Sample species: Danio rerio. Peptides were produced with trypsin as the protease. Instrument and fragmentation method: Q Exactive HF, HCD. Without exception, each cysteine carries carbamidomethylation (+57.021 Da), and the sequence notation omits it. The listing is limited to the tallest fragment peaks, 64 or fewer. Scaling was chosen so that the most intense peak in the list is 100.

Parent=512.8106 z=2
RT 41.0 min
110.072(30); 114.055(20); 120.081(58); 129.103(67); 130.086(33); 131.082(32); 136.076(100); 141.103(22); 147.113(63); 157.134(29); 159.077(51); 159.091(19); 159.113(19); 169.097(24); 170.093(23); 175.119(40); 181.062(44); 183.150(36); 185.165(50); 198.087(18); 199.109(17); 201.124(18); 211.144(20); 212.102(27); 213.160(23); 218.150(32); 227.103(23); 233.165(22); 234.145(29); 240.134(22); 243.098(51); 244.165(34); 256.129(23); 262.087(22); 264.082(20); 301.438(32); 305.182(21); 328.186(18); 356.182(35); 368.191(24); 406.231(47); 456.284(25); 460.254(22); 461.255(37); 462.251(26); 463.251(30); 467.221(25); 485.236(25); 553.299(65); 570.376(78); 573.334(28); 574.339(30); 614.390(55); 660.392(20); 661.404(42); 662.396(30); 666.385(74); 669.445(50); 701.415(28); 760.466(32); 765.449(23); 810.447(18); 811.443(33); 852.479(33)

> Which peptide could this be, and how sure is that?
[Acetyl]-AELVGPLRK (confidence 0.99)

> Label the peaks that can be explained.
{"b1": 114.055, "y1-18": 129.103, "y1-17": 130.086, "y1": 147.113, "b2": 243.098, "a3": 328.186, "b3": 356.182, "y8(2+)": 456.284, "y5": 570.376, "y6": 669.445}
Probably mixed in: ASASPAAQSVLFTASK, 3+, precursor 512.61. Ions: b2 159.077, y2 234.145, y3 305.182, y4 406.231, b6 485.236, y5 553.299, y6 666.385, y7 765.449, y8 852.479